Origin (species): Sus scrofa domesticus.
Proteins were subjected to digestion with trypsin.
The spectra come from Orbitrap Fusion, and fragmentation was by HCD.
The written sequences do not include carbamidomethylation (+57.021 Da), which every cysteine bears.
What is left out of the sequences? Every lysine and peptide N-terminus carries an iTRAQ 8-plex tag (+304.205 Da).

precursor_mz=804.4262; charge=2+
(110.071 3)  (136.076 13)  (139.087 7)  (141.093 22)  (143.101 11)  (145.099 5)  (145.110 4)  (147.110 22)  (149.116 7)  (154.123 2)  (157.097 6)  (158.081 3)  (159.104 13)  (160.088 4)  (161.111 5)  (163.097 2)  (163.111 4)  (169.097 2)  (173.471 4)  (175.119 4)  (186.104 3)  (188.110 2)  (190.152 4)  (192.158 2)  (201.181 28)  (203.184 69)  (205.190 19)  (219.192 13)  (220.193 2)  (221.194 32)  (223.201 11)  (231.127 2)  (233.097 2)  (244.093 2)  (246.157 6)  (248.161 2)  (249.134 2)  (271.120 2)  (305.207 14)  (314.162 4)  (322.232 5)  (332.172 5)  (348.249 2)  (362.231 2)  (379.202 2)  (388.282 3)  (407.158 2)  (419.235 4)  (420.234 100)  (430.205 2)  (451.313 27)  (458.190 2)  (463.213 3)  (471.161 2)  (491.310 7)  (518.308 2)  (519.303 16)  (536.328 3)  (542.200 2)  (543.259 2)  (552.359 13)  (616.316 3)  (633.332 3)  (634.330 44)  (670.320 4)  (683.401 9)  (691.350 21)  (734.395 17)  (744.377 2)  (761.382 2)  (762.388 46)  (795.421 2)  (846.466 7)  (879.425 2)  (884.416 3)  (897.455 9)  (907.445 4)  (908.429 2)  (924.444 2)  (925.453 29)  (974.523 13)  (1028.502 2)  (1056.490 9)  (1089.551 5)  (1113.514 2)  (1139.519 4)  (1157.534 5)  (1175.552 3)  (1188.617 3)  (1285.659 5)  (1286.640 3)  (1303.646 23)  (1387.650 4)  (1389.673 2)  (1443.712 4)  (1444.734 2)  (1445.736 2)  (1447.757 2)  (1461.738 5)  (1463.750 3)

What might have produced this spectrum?
- DVDGAYMTK [firm, 99%]

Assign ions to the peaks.
* 451.313 = y1
* 552.359 = y2
* 683.401 = y3
* 846.466 = y4
* 974.523 = y6
* 1089.551 = y7
* 1188.617 = y8
* 420.234 = b1
* 519.303 = b2
* 634.330 = b3
* 691.350 = b4
* 762.388 = b5
* 925.453 = b6
* 1056.490 = b7
* 1157.534 = b8
* 616.316 = b3-H2O
* 744.377 = b5-H2O
* 907.445 = b6-H2O
* 1139.519 = b8-H2O
* 491.310 = a2
* 734.395 = a5
* 897.455 = a6
* 1028.502 = a7
* 795.421 = p-H2O++
* 244.093 = int(DGA)
* 136.076 = immonium Y

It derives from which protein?
Keratin, type II cytoskeletal 1 (KRT1, P04264, Homo sapiens), residues 290 to 298.

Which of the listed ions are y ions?
y1, y2, y3, y4, y6, y7 and y8.